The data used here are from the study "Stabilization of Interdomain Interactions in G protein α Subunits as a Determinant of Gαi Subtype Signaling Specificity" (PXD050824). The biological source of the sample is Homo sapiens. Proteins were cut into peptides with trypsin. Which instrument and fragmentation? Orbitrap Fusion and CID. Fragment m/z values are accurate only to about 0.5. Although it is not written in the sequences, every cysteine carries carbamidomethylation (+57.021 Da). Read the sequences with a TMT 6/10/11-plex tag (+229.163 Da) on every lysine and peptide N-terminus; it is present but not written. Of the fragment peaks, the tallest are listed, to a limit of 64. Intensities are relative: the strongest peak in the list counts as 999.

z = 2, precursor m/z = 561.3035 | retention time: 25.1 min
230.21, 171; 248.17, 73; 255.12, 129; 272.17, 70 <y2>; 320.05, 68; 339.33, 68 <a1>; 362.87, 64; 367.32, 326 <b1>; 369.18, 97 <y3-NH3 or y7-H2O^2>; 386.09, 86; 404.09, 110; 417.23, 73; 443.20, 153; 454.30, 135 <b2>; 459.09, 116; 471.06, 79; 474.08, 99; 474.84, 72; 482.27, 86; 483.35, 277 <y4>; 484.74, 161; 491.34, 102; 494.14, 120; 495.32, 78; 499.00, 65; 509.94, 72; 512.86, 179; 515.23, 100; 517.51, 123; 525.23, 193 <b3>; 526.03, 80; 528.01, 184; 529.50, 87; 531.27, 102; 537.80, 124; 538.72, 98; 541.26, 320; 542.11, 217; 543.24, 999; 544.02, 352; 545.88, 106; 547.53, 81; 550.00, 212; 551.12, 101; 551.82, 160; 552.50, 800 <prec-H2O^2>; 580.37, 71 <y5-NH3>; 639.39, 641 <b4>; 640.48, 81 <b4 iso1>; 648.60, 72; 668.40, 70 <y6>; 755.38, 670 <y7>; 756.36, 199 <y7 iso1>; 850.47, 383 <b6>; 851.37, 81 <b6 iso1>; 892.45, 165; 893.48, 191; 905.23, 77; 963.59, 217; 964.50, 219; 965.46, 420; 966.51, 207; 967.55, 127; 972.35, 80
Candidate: HSANPNPR
ID confidence: 99%
Chemical formula: C44[13C]4H77N16[15N]O14
Calculated monoisotopic mass: 1120.5940 Da
Precursor error: -1.4 ppm
Explained intensity: 36%
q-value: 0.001
Observed mass: 1120.592 Da
Order taken from the database: P5-N6, P7-R8